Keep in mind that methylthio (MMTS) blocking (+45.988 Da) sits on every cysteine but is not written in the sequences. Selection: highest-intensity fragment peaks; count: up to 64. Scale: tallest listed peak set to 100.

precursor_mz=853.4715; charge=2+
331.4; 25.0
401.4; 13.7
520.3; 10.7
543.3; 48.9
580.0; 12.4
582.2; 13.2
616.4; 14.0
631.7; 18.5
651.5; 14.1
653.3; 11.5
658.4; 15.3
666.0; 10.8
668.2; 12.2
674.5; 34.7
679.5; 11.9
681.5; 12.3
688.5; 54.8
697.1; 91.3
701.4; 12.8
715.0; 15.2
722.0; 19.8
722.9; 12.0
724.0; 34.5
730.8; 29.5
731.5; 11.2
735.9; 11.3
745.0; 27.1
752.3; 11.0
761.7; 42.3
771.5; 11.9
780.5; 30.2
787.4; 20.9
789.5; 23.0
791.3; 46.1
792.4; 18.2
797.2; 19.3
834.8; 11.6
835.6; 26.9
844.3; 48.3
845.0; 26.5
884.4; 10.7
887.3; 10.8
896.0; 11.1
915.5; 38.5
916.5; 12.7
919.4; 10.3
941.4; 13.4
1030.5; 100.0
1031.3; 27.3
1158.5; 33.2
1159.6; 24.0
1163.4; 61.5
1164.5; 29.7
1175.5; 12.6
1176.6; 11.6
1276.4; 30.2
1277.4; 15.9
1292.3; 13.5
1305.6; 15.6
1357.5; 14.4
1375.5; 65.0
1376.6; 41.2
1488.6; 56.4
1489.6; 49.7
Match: LAESFKDKEDIVIAK
Assignment confidence: 99%
PTMs: none
Chemical formula: C77H128N18O25
Share of listed intensity explained: 63%
Bonds covered: 13 of 14
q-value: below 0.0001
Source protein: Protein disulfide-isomerase (BEMITA_LOCUS9406, A0A9P0AFJ2)
Position in protein: 409-423
Precursor neutral mass: 1704.928 Da
Order taken from the database: L1-A2
Marked peaks:
543.3  y5
658.4  y6
787.4  y7
915.5  y8
1030.5  y9
1158.5  y10
580.0  y10 2+
1305.6  y11
653.3  y11 2+
697.1  y12 2+
761.7  y13 2+
791.3  b7
919.4  b8
1163.4  b10
1276.4  b11
1375.5  b12
688.5  b12 2+
1488.6  b13
780.5  b14 2+
1357.5  b12-H2O
844.3  parent-H2O 2+
792.4  b7 M+1
916.5  y8 M+1
1159.6  y10 M+1
1164.5  b10 M+1
1277.4  b11 M+1
1376.6  b12 M+1
1489.6  b13 M+1

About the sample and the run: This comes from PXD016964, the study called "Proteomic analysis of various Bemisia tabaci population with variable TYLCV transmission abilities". The sample derives from Bemisia tabaci. Sample conditions: material: whole adult insects; medium: cotton seedlings. Proteins were digested with trypsin. Spectra from LTQ Orbitrap Velos. Low-resolution MS/MS; allow 0.5 m/z on fragment masses.